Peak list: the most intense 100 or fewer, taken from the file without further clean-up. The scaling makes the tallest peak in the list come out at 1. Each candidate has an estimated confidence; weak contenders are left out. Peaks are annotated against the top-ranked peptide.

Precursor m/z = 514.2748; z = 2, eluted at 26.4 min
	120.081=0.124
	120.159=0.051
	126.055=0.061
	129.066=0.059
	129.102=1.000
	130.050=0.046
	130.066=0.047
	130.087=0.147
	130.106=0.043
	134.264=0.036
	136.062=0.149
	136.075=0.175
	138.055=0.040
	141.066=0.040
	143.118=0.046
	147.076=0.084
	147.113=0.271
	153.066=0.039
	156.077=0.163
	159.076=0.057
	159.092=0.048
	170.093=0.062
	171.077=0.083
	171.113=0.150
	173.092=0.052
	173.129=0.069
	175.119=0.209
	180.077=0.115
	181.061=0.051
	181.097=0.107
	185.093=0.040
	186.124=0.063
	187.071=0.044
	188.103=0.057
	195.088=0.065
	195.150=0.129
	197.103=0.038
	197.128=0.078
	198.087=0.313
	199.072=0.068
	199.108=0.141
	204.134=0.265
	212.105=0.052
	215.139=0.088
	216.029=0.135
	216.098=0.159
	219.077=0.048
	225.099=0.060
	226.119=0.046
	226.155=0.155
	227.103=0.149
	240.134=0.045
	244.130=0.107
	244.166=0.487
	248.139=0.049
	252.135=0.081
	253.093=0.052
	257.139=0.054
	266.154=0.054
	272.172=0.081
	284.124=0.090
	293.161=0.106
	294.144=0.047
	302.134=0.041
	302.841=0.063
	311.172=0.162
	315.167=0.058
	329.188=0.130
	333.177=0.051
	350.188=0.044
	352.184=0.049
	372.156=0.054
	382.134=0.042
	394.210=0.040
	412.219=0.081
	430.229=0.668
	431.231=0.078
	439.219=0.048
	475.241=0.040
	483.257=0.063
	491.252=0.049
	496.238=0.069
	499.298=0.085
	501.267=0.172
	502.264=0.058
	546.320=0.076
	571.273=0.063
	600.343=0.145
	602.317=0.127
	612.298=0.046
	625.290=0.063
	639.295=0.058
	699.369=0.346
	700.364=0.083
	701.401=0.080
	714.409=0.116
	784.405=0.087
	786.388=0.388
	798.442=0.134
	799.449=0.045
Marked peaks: y(1) +K = 147.113; y(2) +G = 204.134; y(3) +E = 333.177; y(4) +P = 430.229; y(5) +A = 501.267; y(6) +T = 602.317; y(7) +P = 699.369; y(7)^2 = 350.188; b(2) +QS = 216.098; y(1)-18 = 129.102; y(1)-17 = 130.087; y(2)-18 = 186.124; y(3)-18 = 315.167; y(4)-18 = 412.219; y(5)-18 = 483.257; b(2)-18 = 198.087; b(2)-17 = 199.072; b(3)-18 = 311.172; a(2) = 188.103; internal-PEG = 284.124; internal-PTAPE = 496.238; y(4)+i = 431.231
Top hit: QSIPTAPEGK (confidence 0.99)
Mods: none; Calculated mass: 1026.5346 Da; Intensity explained: 39%; Bonds covered: 8 of 9; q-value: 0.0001; Source protein: Galactose oxidase (ALT_3262, A0AAN4PGI6); Location: 199-208; Measured neutral mass: 1026.535 Da

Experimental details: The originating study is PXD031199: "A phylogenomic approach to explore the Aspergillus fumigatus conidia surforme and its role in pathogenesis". Protease used: trypsin. Recorded on Q Exactive HF.